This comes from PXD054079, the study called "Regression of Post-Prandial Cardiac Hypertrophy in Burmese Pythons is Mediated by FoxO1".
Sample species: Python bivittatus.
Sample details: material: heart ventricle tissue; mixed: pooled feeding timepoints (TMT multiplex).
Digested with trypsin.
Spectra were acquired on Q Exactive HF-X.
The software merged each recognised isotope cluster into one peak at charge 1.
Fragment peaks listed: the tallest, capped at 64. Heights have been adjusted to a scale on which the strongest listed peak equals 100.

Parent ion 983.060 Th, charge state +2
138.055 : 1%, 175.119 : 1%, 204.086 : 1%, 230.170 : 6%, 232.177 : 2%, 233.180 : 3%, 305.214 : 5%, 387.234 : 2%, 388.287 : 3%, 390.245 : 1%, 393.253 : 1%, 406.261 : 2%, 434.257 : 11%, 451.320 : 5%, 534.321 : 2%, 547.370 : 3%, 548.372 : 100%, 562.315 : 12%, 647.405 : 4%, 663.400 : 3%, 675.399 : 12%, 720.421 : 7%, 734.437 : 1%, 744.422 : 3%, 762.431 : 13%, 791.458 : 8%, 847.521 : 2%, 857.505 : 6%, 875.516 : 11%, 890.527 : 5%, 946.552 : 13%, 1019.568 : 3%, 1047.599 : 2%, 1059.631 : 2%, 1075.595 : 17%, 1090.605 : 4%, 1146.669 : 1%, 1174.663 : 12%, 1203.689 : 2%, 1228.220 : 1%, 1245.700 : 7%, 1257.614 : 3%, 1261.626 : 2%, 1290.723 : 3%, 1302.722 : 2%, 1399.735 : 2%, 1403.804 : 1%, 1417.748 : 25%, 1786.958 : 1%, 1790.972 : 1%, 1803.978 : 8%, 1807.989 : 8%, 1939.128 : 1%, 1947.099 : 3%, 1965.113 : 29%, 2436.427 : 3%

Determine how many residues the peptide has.
It has 13 residues.

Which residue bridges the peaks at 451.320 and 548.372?
Spacing 97.052 -> proline (P), residue mass 97.053.

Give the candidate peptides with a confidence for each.
[TMTpro]-EQLSLAEVAGDPK[TMTpro]
Estimated probability: 0.99

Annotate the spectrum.
y_1 451.32
y_2 548.37
y_3 663.40
y_4 720.42
y_5 791.46
y_6 890.53
y_7 1019.57
y_8 1090.61
y_9 1203.69
y_10 1290.72
y_11 1403.80
b_1 434.26
b_2 562.32
b_3 675.40
b_4 762.43
b_5 875.52
b_6 946.55
b_7 1075.60
b_8 1174.66
b_9 1245.70
b_10 1302.72
b_11 1417.75
b_4-18 744.42
b_5-18 857.51
b_11-18 1399.74
a_1 406.26
a_2 534.32
a_3 647.41
a_4 734.44
a_5 847.52
a_7 1047.60
a_8 1146.67
prec 1965.11
cleaved tag 305.21